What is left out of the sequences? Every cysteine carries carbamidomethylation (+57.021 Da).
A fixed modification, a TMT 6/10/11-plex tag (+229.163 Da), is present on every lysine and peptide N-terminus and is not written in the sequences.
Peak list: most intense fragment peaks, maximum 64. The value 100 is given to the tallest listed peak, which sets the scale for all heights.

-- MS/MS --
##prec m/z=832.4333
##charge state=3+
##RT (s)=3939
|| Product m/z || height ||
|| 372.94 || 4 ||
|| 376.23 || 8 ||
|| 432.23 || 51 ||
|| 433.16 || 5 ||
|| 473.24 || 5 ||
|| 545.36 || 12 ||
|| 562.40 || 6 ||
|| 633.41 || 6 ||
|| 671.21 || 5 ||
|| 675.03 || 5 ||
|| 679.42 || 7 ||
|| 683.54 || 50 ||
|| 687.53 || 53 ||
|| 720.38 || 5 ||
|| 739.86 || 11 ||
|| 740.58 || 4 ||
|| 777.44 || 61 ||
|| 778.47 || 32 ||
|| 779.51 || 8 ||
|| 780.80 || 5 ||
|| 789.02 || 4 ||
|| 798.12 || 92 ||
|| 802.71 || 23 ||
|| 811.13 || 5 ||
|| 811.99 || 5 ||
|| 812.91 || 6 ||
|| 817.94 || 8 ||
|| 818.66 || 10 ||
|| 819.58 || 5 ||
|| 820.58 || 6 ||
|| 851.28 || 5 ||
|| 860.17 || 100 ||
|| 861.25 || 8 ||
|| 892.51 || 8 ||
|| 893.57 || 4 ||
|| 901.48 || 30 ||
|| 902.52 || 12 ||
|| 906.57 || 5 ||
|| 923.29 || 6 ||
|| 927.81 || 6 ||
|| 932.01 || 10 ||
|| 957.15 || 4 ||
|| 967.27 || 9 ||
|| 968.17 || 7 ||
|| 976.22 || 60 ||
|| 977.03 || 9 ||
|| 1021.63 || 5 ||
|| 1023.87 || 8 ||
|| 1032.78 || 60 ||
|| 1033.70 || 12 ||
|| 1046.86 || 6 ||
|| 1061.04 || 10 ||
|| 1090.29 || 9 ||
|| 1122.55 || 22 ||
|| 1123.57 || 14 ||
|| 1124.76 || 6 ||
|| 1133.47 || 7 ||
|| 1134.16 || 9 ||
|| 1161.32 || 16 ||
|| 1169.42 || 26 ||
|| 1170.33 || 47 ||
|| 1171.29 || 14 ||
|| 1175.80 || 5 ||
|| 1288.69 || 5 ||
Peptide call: SDLPGSDKDTEDGSAWK
Confidence: 99%
Could also be: none
Modifications: only the fixed ones | Molecular formula: C99[13C]12H174N23[15N]3O38 | Monoisotopic mass: 2494.2796 Da | Precursor mass error: -0.6 ppm | Matched intensity: 65% | Bonds covered: 12 of 16 | Protein match: Na(+)/H(+) exchange regulatory cofactor NHE-RF2 (NHERF2, Q15599) | Protein's organism: Homo sapiens | Precursor neutral mass: 2494.278 Da | Stretches of unproven order: P4-D7, K8-D9
Peaks accounted for: 376.23: y1 | 562.40: y2 | 633.41: y3 | 720.38: y4 | 777.44: y5 | 892.51: y6 | 1021.63: y7 | 1122.55: y8 | 798.12: y10^2 | 976.22: y14^2 | 1032.78: y15^2 | 1090.29: y16^2 | 432.23: b2 | 901.48: b7 | 687.53: b9^2 | 802.71: b11^2 | 860.17: b12^2 | 932.01: b14^2 | 789.02: y10-18^2 | 545.36: b3 or y2-17 | 967.27: y14-18^2 or b15^2 | 433.16: b2 13C | 778.47: y5 13C | 893.57: y6 13C | 902.52: b7 13C | 1123.57: y8 13C

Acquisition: The sample was prepared from Homo sapiens. The sample: fraction: 17. Protein digestion was performed with trypsin. Spectra from Orbitrap Fusion Lumos, fragmentation method CID. Expect fragment mass errors of up to 0.5 m/z.